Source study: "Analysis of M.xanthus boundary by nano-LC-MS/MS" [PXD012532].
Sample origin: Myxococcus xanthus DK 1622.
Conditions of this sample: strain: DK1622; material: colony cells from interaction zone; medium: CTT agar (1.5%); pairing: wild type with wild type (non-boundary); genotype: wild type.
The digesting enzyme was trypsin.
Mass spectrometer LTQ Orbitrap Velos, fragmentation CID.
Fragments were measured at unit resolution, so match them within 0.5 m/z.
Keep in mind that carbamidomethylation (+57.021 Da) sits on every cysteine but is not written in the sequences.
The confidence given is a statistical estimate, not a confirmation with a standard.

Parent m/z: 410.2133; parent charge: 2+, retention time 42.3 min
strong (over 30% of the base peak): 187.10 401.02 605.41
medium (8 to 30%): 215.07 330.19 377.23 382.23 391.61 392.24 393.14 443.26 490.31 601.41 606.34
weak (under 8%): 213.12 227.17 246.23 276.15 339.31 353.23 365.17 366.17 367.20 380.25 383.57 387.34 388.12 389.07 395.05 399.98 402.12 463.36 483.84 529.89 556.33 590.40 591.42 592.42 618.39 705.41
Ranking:
- DVDLTTR (0.98)
Modified residues: none
Molecular formula: C33H58N10O14
Theoretical neutral mass: 818.4134 Da
Precursor error: -1.6 ppm
Matched intensity: 62%
Cleavages seen: 4 of 6
From protein: Inosine-5'-monophosphate dehydrogenase (guaB, Q1D5W4)
Protein positions: 28-34
Neutral mass: 818.412 Da
Peak labels: y2 276.15, y3 377.23, y4 490.31, y5 605.41, b2 215.07, b3 330.19, b4 443.26, a2 187.10, precursor-H2O²⁺ 401.02, y5 isotope 606.34